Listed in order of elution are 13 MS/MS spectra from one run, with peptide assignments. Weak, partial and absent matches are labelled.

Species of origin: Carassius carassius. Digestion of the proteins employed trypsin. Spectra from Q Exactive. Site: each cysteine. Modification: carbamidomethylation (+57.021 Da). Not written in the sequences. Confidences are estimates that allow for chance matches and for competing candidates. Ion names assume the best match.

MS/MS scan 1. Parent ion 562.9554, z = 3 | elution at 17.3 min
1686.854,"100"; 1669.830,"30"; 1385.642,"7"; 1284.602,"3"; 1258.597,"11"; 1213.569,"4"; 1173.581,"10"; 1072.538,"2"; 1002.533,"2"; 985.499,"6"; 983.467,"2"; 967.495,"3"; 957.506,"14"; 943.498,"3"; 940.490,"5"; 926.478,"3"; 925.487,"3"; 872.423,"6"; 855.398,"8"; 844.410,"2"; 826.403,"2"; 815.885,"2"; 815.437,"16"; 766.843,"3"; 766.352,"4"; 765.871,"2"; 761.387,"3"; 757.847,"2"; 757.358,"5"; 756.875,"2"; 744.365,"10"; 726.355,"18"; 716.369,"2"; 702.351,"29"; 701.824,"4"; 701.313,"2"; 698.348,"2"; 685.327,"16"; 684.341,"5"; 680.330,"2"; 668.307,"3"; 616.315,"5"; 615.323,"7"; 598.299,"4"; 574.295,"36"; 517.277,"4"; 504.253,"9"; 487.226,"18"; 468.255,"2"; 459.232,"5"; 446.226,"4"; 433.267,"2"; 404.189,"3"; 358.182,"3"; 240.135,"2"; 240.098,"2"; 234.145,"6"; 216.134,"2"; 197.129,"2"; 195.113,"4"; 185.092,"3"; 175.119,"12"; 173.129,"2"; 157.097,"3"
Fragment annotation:
175.119 y1 +R
404.189 y3 +ND
517.277 y4 +L
574.295 y5 +G
702.351 y6 +Q
815.437 y7 +L
943.498 y8 +Q
1072.538 y9 +E
765.871 y13++
358.182 b3 +RSN
487.226 b4 +E
615.323 b5 +K
744.365 b6 +E
872.423 b7 +Q
985.499 b8 +L
756.875 b13++
684.341 y6-H2O
685.327 y6-NH3
925.487 y8-H2O
926.478 y8-NH3
757.358 y13-NH3++
598.299 b5-NH3
726.355 b6-H2O
855.398 b7-NH3
967.495 b8-H2O
459.232 a4
716.369 a6
957.506 a8
1686.854 precursor
Potential peptides:
1) RSNEKEQLQGLNDR, probability 0.99
Mass error: -0.1 ppm
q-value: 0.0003

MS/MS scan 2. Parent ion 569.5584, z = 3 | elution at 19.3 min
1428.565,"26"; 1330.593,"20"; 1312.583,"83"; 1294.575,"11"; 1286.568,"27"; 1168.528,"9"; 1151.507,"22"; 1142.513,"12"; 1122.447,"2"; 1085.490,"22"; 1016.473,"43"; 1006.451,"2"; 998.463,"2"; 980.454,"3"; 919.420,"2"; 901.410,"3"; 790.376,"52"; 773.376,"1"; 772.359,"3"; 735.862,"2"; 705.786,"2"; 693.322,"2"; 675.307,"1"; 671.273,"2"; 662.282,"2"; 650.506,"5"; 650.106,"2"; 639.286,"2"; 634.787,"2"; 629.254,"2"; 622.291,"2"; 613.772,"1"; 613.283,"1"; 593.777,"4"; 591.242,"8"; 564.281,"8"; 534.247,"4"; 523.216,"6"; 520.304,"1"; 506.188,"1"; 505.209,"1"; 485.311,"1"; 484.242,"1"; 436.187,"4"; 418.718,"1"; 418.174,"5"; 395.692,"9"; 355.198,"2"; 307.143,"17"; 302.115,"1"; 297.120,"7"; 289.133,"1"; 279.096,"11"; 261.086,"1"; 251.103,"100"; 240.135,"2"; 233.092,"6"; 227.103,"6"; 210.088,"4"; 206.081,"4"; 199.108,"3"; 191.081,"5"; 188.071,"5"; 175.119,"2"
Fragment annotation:
307.143 y2 +CK
436.187 y3 +E
564.281 y4 +K
693.322 y5 +E
790.376 y6 +P
395.692 y6++
919.420 y7 +E
1016.473 y8 +P
671.273 y11++ +GTS(ph)
1428.565 y12 +S
279.096 b2 +DY
289.133 y2-H2O
418.174 y3-H2O
675.307 y5-H2O
772.359 y6-H2O
901.410 y7-H2O
998.463 y8-H2O
1085.490 y9-H3PO4
593.777 y10-H3PO4++
622.291 y11-H3PO4++
1330.593 y12-H3PO4
705.786 y12-H2O++
261.086 b2-H2O
506.188 b5-H2O
251.103 a2
199.108 int PE-CO
227.103 int PE
355.198 int PEK
484.242 int EPEK
Potential peptides:
1) DYSGTS(ph)PEPEKECK, probability 0.95
Mass error: -0.5 ppm

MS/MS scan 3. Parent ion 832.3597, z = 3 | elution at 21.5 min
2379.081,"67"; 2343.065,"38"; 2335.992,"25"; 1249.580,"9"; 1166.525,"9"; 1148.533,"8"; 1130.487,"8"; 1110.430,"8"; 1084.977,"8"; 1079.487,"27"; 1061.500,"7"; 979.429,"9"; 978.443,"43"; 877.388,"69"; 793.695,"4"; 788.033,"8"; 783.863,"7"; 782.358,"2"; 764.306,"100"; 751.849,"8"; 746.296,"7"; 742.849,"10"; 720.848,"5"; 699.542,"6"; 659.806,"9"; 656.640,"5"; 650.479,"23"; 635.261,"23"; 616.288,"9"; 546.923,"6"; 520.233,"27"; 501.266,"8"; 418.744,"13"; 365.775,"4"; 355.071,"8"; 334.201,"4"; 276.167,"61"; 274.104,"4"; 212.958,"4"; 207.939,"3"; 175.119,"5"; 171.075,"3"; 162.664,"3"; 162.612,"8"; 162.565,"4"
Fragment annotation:
175.119 y1 +R
276.167 y2 +T
520.233 y4 +ED
635.261 y5 +D
764.306 y6 +E
877.388 y7 +I
978.443 y8 +T
1079.487 y9 +T
1166.525 y10 +S
501.266 b5
1061.500 b10
1148.533 b11 +S
746.296 y6-H2O
616.288 b12-H3PO4++
659.806 b13-H3PO4++
979.429 b18-H2O++
274.104 int TDG
Potential peptides:
1) KTDGVKESSEST(ph)STTIEDEDTR, probability 0.45
2) KTDGVKESSES(ph)TSTTIEDEDTR, probability 0.30
3) KTDGVKESSESTS(ph)TTIEDEDTR, probability 0.10
4) KTDGVKESS(ph)ESTSTTIEDEDTR, probability 0.05
Same sequence; the site is what is uncertain.
Protein match: calcium/calmodulin-dependent protein kinase (LOC113038291, A0A6P6IUF3)

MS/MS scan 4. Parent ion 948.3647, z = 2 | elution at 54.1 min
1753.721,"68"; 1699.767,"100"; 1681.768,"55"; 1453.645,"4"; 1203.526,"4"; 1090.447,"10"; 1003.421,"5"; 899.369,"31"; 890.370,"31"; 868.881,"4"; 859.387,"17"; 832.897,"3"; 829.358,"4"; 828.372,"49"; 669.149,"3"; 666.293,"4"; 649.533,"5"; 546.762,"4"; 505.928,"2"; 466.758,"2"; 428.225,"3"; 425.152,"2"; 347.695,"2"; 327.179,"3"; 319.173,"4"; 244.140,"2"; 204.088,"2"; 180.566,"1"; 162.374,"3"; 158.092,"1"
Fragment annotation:
319.173 y3 +GSR
666.293 y6 +SME
829.358 y7 +Y
1003.421 y9 +SS
1090.447 y10 +S
1203.526 y11 +L
244.140 b2 +SR
425.152 b3 +T(ph)
158.092 y1-NH3
327.179 b3-H3PO4
428.225 b4-H3PO4
899.369 precursor-H3PO4++
Potential peptides:
1) SRT(ph)TS(ph)LSSSYSMEGSR, probability 0.55
2) S(ph)RTTS(ph)LSSSYSMEGSR, probability 0.20
3) SRTT(ph)S(ph)LSSSYSMEGSR, probability 0.10
4) SRT(ph)T(ph)SLSSSYSMEGSR, probability 0.10
Same sequence; the site is what is uncertain.
Protein match: Protein NDRG2 (LOC113041674, A0A6P6J6Y2)

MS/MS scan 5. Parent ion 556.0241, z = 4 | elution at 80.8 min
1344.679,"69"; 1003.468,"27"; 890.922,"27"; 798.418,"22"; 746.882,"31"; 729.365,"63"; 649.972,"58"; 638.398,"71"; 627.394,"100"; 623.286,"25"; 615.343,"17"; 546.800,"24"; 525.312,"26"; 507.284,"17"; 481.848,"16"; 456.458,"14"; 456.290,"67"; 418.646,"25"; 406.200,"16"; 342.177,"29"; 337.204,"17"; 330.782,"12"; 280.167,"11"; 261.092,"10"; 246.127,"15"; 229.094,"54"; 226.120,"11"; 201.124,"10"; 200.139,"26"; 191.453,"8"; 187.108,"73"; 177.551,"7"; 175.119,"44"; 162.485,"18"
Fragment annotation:
175.119 y1 +R
627.394 y5
615.343 y10++
1344.679 y11 +D
890.922 y14++ +CEF
229.094 b2 +NN
342.177 b3 +L
Potential peptides:
1) NNLVCEFDDMEVKPINKR, probability 0.90
Mass error: +0.3 ppm
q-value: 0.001
Protein match: Stathmin (LOC113059900, A0A6P6LIC8)

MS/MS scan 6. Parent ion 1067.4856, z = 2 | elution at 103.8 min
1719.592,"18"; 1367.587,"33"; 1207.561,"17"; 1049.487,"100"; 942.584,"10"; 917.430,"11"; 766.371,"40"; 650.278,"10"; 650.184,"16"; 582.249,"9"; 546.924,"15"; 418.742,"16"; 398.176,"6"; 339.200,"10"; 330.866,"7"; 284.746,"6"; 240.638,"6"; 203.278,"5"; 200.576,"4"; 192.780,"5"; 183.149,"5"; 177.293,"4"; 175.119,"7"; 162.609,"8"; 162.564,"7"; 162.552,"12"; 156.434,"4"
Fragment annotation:
175.119 y1 +R
582.249 y4 +YED
766.371 y6 +LA
1049.487 y9 +PAD
1207.561 y11 +SA
1367.587 y12 +C
917.430 y16++
398.176 b4
339.200 int PLQ
Potential peptides:
1) GGWPLQQCSAPADLAYEDR, probability 0.90
Mass error: -0.9 ppm
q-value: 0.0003
Protein match: Protein phosphatase 1E (ppm1e, A0A6P6Q7W3)

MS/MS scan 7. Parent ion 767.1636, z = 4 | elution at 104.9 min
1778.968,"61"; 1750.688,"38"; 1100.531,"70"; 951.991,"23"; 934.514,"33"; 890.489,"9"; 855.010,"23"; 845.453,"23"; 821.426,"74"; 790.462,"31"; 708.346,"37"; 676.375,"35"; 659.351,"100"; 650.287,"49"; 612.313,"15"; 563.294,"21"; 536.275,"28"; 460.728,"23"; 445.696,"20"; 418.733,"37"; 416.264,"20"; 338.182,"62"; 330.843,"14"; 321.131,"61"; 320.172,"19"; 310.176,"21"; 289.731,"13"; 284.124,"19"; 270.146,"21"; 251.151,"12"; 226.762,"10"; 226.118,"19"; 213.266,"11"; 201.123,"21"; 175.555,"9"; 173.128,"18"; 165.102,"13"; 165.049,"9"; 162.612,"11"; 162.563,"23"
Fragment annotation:
310.176 y2 +YK
536.275 y4 +PE
708.346 y6 +TA
821.426 y7 +L
934.514 y8 +L
1778.968 y16
201.123 b2 +SL
338.182 b3 +H
563.294 b5 +PQ
676.375 b6 +L
320.172 b3-H2O
659.351 b6-NH3
173.128 a2
226.118 int PQ
251.151 int LH
270.146 int TAP
284.124 int PAD
Potential peptides:
1) SLHPQLPKEDAAPADLTPIHLLTAPEYK, probability 0.90
Mass error: +0.6 ppm
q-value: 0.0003
Protein match: Transketolase (LOC113094719, A0A6P6P4Q0)

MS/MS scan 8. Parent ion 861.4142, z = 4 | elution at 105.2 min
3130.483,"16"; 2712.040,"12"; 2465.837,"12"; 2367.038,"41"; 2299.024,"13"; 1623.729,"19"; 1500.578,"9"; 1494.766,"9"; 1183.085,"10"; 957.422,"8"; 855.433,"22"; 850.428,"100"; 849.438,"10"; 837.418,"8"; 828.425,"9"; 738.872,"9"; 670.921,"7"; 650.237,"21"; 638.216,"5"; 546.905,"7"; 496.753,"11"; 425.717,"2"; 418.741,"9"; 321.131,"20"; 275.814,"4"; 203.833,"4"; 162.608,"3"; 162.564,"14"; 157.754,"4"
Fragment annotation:
850.428 y7
425.717 y7++
855.433 b7
496.753 b8++ +H
2367.038 b20
738.872 y13-H2O++
837.418 b7-H2O
Potential peptides:
1) KCDQPIIHLNSS(ph)PLHQSESDLLPESIYNK, probability 0.30
2) KCDQPIIHLNSSPLHQS(ph)ESDLLPESIYNK, probability 0.10
3) KCDQPIIHLNSSPLHQSES(ph)DLLPESIYNK, probability 0.10
4) KCDQPIIHLNS(ph)SPLHQSESDLLPESIYNK, probability 0.10
Same sequence; the site is what is uncertain.

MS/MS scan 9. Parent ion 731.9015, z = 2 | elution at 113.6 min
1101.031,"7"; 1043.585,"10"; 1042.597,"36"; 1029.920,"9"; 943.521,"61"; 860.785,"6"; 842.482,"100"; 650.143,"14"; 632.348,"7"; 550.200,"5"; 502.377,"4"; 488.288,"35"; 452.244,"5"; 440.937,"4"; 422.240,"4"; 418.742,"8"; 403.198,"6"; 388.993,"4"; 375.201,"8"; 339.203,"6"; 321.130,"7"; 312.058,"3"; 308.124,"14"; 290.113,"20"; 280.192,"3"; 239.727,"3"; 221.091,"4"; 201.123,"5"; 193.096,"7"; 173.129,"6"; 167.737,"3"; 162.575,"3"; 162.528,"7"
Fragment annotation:
488.288 y4
632.348 y6 +GS
842.482 y8 +PL
943.521 y9 +T
1042.597 y10 +V
221.091 b2 +GY
308.124 b3 +S
290.113 b3-H2O
403.198 b4-H2O
193.096 a2
173.129 int SI-CO
201.123 int SI
Potential peptides:
1) GYSIVTPLGSPMLK, probability 0.99
Mass error: -1.2 ppm
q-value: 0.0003

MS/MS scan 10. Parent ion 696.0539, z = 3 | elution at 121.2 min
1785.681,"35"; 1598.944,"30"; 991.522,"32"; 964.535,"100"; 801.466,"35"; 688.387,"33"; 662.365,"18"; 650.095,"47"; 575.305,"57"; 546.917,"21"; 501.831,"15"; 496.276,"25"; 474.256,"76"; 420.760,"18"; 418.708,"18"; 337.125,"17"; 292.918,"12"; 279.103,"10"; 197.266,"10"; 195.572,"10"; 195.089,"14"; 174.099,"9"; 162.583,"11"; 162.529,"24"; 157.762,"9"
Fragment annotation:
474.256 y4
575.305 y5 +T
688.387 y6 +I
801.466 y7 +L
964.535 y8 +Y
662.365 b6-H2O
991.522 b9-H2O
Potential peptides:
1) REPLPSLESIYLITPTEK, probability 0.90
Mass error: +2.0 ppm
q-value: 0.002

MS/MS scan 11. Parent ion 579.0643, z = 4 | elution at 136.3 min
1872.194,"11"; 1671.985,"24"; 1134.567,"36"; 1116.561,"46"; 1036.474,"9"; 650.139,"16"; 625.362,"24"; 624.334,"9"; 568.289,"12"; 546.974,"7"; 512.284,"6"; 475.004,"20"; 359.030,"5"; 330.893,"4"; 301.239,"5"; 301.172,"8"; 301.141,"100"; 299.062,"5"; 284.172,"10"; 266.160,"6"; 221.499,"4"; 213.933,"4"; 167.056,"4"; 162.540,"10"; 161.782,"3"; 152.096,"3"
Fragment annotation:
284.172 y2 +HK
512.284 y4 +VE
625.362 y5 +L
1134.567 b9
624.334 b10++ +I
266.160 y2-H2O
1116.561 b9-H2O
Potential peptides:
1) EYHVHQLLNILNDVLVEHK, probability 0.90
Mass error: +0.2 ppm
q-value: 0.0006
Protein match: 4-aminobutyrate aminotransferase, mitochondrial (abat, A0A6P6JVS1)

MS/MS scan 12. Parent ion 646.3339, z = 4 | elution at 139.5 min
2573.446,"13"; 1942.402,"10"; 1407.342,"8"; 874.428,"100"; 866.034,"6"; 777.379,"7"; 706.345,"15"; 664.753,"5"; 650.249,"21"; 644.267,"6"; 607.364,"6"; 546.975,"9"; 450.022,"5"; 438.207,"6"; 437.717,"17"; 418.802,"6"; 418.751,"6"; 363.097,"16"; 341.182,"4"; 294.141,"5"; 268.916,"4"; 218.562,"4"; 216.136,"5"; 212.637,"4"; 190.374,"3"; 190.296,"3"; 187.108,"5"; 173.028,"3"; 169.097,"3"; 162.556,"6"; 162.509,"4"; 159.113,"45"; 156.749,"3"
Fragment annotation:
706.345 y7
777.379 y8 +A
874.428 y9 +P
437.717 y9++
187.108 b2 +SV
216.136 y2-H2O
169.097 b2-H2O
644.267 b6-H2O
159.113 a2
363.097 int CSD
Potential peptides:
1) SVCSDILDVLDKHLIPAANTGESK, probability 0.60

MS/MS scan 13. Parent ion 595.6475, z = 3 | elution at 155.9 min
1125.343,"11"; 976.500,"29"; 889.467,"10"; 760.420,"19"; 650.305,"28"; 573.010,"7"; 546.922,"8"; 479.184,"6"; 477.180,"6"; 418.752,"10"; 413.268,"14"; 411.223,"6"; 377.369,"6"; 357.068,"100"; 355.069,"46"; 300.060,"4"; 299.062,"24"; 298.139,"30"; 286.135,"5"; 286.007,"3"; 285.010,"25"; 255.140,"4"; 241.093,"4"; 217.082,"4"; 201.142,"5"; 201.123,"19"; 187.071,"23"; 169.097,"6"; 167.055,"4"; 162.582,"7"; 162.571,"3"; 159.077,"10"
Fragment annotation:
760.420 y7
889.467 y8 +E
976.500 y9 +S
187.071 b2 +DA
286.135 b3 +V
201.123 y2-NH3
159.077 a2
298.139 int PAE
411.223 int PAEL
Potential peptides:
1) DAVPAELLSEATQELAK, probability 0.90
Mass error: +0.2 ppm
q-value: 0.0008
Protein match: Macrophage migration inhibitory factor (LOC113114018, A0A6P6QVQ4)